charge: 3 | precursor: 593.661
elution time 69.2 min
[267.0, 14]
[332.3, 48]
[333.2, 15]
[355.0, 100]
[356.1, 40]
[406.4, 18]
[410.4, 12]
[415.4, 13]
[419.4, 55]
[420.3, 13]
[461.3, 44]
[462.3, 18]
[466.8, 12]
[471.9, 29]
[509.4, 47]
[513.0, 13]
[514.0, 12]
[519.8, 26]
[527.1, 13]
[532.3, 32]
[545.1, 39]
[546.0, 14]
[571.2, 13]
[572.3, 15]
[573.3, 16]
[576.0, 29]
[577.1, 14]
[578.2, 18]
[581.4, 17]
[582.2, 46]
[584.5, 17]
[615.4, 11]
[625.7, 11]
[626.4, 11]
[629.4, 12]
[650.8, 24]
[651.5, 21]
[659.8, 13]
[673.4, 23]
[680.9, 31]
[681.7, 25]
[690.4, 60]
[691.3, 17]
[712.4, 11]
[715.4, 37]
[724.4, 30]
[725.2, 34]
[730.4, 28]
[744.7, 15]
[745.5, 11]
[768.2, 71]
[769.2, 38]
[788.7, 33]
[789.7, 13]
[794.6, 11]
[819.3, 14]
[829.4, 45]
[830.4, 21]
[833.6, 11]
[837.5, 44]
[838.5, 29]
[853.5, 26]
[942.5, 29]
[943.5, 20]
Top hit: FGQQPATVLFTGLSGAGK
Assignment confidence: 99%
Competing matches: none
Modifications: none; Bond coverage: 10 of 17; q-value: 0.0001
Fragment annotation:
[267.0, 14] "?"
[332.3, 48] "y_4"
[333.2, 15] "?"
[355.0, 100] "?"
[356.1, 40] "?"
[406.4, 18] "?"
[410.4, 12] "?"
[415.4, 13] "?"
[419.4, 55] "y_9(2+) or y_5"
[420.3, 13] "?"
[461.3, 44] "b_4"
[462.3, 18] "b_4 iso1"
[466.8, 12] "?"
[471.9, 29] "b_9(2+)"
[509.4, 47] "?"
[513.0, 13] "?"
[514.0, 12] "?"
[519.8, 26] "?"
[527.1, 13] "?"
[532.3, 32] "y_6"
[545.1, 39] "?"
[546.0, 14] "?"
[571.2, 13] "?"
[572.3, 15] "?"
[573.3, 16] "?"
[576.0, 29] "y_12(2+)"
[577.1, 14] "?"
[578.2, 18] "?"
[581.4, 17] "?"
[582.2, 46] "?"
[584.5, 17] "?"
[615.4, 11] "b_12-H2O(2+)"
[625.7, 11] "?"
[626.4, 11] "?"
[629.4, 12] "b_6"
[650.8, 24] "?"
[651.5, 21] "?"
[659.8, 13] "?"
[673.4, 23] "y_8-NH3"
[680.9, 31] "b_13(2+)"
[681.7, 25] "?"
[690.4, 60] "y_8"
[691.3, 17] "y_8 iso1"
[712.4, 11] "b_7-H2O"
[715.4, 37] "?"
[724.4, 30] "b_14(2+) or y_15(2+)"
[725.2, 34] "?"
[730.4, 28] "b_7"
[744.7, 15] "?"
[745.5, 11] "?"
[768.2, 71] "?"
[769.2, 38] "?"
[788.7, 33] "b_16(2+)"
[789.7, 13] "?"
[794.6, 11] "?"
[819.3, 14] "?"
[829.4, 45] "b_8"
[830.4, 21] "b_8 iso1"
[833.6, 11] "?"
[837.5, 44] "y_9"
[838.5, 29] "y_9 iso1"
[853.5, 26] "?"
[942.5, 29] "b_9"
[943.5, 20] "b_9 iso1"

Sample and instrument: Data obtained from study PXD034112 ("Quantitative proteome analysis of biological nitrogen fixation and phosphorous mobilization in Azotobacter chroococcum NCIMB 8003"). Experimental condition: organism: Azotobacter chroococcum; strain: NCIMB 8003; material: cells. The proteins had been digested by trypsin. Peptides were fragmented with CID and the spectra were recorded on Orbitrap Fusion. Expect fragment mass errors of up to 0.5 m/z.